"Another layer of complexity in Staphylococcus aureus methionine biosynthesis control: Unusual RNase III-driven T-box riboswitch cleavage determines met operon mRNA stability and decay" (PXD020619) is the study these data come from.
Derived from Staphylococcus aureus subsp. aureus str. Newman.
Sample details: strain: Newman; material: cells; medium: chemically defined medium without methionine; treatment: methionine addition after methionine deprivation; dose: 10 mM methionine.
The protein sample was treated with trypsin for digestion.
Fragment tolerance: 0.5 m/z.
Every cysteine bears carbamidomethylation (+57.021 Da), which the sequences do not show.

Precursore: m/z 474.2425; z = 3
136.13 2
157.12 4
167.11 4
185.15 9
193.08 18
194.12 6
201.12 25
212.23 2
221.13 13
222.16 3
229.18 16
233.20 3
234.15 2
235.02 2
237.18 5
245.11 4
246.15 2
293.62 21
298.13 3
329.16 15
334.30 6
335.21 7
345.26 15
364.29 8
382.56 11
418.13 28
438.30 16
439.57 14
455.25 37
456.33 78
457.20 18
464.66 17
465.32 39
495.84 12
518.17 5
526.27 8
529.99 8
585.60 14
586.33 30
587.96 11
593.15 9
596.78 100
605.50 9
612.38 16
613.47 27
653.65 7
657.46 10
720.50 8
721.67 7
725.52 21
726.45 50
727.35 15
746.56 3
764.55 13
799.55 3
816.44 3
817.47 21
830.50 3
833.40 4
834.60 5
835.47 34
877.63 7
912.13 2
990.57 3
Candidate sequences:
  DITTLGYAIQCR[+10.0083] | 99%
Elemental formula: C54[13C]6H99N13[15N]4O20S
Theoretical neutral mass: 1419.7056 Da
Explained intensity: 61%
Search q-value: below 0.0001
Source protein: Pyruvate carboxylase (pycA, A0A0H3JRU9)
Position in protein: 335-346
Observed mass: 1419.706 Da
Residues the ladder does not order: G6-Y7
Annotation:
- y(1), 185.15
- y(2), 345.26
- y(3)^2, 237.18
- y(4), 586.33
- y(4)^2, 293.62
- y(5), 657.46
- y(5)^2, 329.16
- y(7), 877.63
- y(7)^2, 439.57
- y(8), 990.57
- y(8)^2, 495.84
- y(10)^2, 596.78
- y(11)^2, 653.65
- b(2), 229.18
- b(7), 764.55
- b(7)^2, 382.56
- b(8), 835.47
- b(8)^2, 418.13
- y(1)-H2O, 167.11
- y(3)-H2O, 455.25
- y(3)-NH3, 456.33
- y(10)-H2O^2, 587.96
- b(5)-H2O, 526.27
- b(8)-H2O, 817.47
- b(10)-H2O^2, 529.99
- a(2), 201.12
- immonium Y, 136.13
- y(3)-NH3+i, 457.20